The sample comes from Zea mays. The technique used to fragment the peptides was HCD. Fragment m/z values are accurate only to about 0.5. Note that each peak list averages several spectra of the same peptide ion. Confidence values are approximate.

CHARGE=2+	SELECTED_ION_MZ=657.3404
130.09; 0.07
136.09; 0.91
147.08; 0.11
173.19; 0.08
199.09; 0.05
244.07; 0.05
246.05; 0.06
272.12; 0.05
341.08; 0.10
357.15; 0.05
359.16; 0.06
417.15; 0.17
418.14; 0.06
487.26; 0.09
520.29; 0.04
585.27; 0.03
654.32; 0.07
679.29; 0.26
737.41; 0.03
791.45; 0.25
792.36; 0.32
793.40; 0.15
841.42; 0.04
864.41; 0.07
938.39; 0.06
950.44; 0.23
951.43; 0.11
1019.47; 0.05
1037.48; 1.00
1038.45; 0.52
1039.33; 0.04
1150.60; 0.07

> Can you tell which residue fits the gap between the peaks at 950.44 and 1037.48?
Difference 87.04, in line with serine (S) (residue mass 87.03).

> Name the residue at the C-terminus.
R (arginine).

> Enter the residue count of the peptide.
A total of 11 residues.

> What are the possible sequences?
YLSSALFDELR (confidence 0.99)

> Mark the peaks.
y3: 417.15
y3 M+1: 418.14
y5: 679.29
y6: 792.36
y6 M+1: 793.40
y8: 950.44
y8 M+1: 951.43
y9-H2O: 1019.47
y9: 1037.48
y9 M+1: 1038.45
y10: 1150.60

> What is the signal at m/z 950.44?
Identity of m/z 950.44: y8 - the last 8 residues (SALFDELR), charge 1+.

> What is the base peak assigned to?
m/z 1037.48 is labelled y9, which refers to the last 9 residues (SSALFDELR), charge 1+.